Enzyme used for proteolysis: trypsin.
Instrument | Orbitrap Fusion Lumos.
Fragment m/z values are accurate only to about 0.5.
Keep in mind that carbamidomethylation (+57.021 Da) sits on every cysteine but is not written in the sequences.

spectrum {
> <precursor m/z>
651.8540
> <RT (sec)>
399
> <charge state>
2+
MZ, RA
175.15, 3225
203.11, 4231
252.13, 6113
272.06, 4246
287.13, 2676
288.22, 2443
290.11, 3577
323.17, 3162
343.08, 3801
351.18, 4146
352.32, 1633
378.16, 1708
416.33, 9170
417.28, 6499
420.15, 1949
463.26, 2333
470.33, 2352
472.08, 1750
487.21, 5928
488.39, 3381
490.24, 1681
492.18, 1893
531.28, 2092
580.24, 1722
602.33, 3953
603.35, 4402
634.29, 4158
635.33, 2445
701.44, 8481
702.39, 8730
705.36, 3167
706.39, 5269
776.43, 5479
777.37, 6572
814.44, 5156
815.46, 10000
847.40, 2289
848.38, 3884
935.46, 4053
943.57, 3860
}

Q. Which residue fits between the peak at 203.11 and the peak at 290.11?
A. The observed gap, 87.00, agrees with the residue mass of serine (S), 87.03.

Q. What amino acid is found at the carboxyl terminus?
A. Lysine (K)

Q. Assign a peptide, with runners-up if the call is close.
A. SDSAQIVADIRK
How sure: 99%

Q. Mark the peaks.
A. 416.33 y3, 701.44 y6, 814.44 y7, 272.06 b3-H2O, 203.11 b2, 351.18 y6++, 602.33 b6 or y5, 343.08 b4-H2O, 290.11 b3, 175.15 a2, 531.28 y4, 472.08 y8++ or b5-NH3